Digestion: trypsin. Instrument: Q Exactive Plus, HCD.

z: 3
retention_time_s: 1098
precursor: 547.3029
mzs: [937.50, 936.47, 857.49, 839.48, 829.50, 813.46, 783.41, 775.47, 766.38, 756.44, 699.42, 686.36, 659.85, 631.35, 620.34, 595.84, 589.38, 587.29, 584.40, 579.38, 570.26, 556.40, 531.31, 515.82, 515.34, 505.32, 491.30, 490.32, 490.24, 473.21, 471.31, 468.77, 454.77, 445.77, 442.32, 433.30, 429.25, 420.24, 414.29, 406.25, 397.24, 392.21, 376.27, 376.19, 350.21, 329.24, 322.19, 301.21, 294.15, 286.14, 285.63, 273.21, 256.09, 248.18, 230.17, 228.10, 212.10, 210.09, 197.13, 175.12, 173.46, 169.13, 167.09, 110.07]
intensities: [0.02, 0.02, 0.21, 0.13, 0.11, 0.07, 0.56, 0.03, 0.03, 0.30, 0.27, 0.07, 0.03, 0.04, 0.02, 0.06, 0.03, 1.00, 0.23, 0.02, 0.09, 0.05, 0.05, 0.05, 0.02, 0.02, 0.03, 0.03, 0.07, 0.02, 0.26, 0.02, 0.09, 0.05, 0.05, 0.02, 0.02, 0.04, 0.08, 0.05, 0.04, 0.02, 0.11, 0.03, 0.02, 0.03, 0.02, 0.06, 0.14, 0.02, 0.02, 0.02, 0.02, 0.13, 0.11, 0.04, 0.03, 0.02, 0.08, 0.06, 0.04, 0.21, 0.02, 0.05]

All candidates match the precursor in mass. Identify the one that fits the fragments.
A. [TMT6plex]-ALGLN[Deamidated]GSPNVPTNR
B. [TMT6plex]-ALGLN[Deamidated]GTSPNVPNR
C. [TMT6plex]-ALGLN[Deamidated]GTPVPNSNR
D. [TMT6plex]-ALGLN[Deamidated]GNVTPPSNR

C

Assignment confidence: very high, 99%
Fragment assignments: 169.13 internal PV-CO; 175.12 y_1; 197.13 internal PV; 212.10 internal PN; 230.17 whole tag; 273.21 a_1; 285.63 y_5-NH3^2; 286.14 internal GLN[Deamidated]; 294.15 y_5^2; 301.21 b_1; 376.19 y_3; 392.21 y_7^2; 414.29 b_2; 471.31 b_3; 473.21 y_4-NH3; 490.24 y_4; 556.40 a_4; 570.26 y_5-NH3; 584.40 b_4; 587.29 y_5; 686.36 y_6; 699.42 b_5; 756.44 b_6; 766.38 y_7-NH3; 783.41 y_7; 829.50 a_7; 839.48 b_7-H2O; 857.49 b_7